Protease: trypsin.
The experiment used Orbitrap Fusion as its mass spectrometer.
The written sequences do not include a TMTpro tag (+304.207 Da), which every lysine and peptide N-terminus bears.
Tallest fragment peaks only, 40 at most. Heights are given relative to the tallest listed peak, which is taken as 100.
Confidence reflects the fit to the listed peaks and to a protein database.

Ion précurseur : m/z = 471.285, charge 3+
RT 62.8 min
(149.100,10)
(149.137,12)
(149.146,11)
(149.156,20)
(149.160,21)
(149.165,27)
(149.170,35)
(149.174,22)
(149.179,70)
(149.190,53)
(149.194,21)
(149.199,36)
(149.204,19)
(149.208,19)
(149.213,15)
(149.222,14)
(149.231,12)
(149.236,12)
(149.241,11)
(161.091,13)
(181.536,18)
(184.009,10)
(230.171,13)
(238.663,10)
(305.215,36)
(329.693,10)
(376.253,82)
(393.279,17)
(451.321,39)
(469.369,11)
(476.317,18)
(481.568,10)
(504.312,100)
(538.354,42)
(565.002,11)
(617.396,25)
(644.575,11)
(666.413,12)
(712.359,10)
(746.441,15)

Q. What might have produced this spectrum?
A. AQLEQSK, 99%

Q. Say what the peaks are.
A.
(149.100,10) ?
(149.137,12) ?
(149.146,11) ?
(149.156,20) ?
(149.160,21) ?
(149.165,27) ?
(149.170,35) ?
(149.174,22) ?
(149.179,70) ?
(149.190,53) ?
(149.194,21) ?
(149.199,36) ?
(149.204,19) ?
(149.208,19) ?
(149.213,15) ?
(149.222,14) ?
(149.231,12) ?
(149.236,12) ?
(149.241,11) ?
(161.091,13) ?
(181.536,18) ?
(184.009,10) ?
(230.171,13) ?
(238.663,10) ?
(305.215,36) tag ion
(329.693,10) ?
(376.253,82) b1
(393.279,17) ?
(451.321,39) y1
(469.369,11) ?
(476.317,18) a2
(481.568,10) ?
(504.312,100) b2
(538.354,42) y2
(565.002,11) ?
(617.396,25) b3
(644.575,11) ?
(666.413,12) y3
(712.359,10) ?
(746.441,15) b4